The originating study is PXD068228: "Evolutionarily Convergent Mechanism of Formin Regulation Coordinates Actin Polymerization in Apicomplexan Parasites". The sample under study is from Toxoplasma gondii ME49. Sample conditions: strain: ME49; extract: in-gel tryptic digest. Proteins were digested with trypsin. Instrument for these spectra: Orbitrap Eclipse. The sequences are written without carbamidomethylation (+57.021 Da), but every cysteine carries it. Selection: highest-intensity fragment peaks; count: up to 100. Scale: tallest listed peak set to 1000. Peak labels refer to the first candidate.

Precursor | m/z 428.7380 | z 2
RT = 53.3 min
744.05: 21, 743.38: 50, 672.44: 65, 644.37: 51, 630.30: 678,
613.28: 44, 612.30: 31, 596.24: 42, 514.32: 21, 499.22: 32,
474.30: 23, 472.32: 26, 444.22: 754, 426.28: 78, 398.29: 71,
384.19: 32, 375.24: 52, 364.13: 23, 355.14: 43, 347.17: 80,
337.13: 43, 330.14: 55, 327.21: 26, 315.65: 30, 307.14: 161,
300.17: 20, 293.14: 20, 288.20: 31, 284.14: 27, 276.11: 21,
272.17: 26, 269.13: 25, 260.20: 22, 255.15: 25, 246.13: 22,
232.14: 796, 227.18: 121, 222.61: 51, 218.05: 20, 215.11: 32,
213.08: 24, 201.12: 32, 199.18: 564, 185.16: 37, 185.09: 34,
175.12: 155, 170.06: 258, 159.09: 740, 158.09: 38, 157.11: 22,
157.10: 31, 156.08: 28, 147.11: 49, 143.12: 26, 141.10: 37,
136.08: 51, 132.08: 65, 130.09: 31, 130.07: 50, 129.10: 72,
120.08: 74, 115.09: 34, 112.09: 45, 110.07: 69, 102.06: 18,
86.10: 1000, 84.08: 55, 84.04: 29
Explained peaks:
| m/z | ion |
|---|---|
| 175.12 | y1 +R |
| 232.14 | y2 +G |
| 347.17 | y3 +D |
| 444.22 | y4 +P |
| 222.61 | y4^2+ |
| 630.30 | y5 +W |
| 315.65 | y5^2+ |
| 743.38 | y6 +I |
| 227.18 | b2 +LI |
| 157.11 | y1-18 |
| 158.09 | y1-17 |
| 215.11 | y2-17 |
| 330.14 | y3-17 |
| 612.30 | y5-18 |
| 613.28 | y5-17 |
| 307.14 | y5-17^2+ |
| 199.18 | a2 |
| 185.09 | PD-28 internal |
| 213.08 | PD internal |
| 284.14 | WP internal |
| 300.17 | IW internal |
| 86.10 | L/I immonium |
| 112.09 | R-17 immonium |
| 159.09 | W immonium |
Best match: LIWPDGR
Posterior probability: 0.99
Molecular formula: C40H61N11O10
Calculated mass: 855.4603 Da
Mass error: +1.4 ppm
Share of listed intensity explained: 74%
Protein's organism: Toxoplasma gondii
Neutral mass: 855.461 Da
Residues the ladder does not order: none